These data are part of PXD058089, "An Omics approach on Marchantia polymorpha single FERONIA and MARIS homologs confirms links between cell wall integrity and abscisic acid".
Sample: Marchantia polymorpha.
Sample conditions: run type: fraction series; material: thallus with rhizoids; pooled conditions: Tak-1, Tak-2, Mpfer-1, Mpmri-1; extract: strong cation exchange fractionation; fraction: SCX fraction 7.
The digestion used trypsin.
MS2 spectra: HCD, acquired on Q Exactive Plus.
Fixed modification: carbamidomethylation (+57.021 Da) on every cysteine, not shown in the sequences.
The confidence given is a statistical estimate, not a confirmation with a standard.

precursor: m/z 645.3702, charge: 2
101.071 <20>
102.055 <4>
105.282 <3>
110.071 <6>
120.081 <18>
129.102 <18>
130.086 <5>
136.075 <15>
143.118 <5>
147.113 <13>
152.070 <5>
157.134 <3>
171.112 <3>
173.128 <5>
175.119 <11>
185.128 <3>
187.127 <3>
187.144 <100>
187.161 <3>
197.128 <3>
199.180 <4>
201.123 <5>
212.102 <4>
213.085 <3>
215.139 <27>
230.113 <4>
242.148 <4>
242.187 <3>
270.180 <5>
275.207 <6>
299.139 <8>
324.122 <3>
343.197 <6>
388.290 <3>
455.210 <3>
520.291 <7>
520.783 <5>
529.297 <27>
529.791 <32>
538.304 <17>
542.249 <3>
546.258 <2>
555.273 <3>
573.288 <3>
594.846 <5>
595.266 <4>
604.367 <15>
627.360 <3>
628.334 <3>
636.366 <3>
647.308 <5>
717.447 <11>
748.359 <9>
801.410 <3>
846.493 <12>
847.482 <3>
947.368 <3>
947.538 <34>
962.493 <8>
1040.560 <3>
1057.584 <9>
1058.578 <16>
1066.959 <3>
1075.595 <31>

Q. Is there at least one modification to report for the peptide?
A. No, none.

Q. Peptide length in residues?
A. The peptide is 11 residues long.

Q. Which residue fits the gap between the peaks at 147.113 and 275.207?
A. A residue mass of 128.095, that of lysine (K), matches the observed gap of 128.094.

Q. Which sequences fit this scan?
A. TIQTEISELKK - 99%

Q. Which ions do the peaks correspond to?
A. y1+ = 147.11; y2+ = 275.21; y3+ = 388.29; y5+ = 604.37; y6+ = 717.45; y7+ = 846.49; y8+ = 947.54; y9+ = 1075.60; y9++ = 538.30; y10++ = 594.85; b2+ = 215.14; b3+ = 343.20; b5+ = 573.29; y1-H2O+ = 129.10; y1-NH3+ = 130.09; y9-H2O+ = 1057.58; y9-NH3+ = 1058.58; y9-H2O++ = 529.30; y9-NH3++ = 529.79; b2-H2O+ = 197.13; b5-H2O+ = 555.27; a2+ = 187.14; parent-H2O++ = 636.37; internal IS-CO = 173.13; internal IS = 201.12; internal QT-H2O = 212.10; internal QT = 230.11; internal IQ = 242.15; internal LK = 242.19; Q immonium = 101.07; E immonium = 102.06

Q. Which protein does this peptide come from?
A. Uncharacterized protein (Mp_3g18960, A0AAF6B2D4), residues 160 to 170 (shared; other genes: 1).

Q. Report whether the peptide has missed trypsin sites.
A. 1, after K10.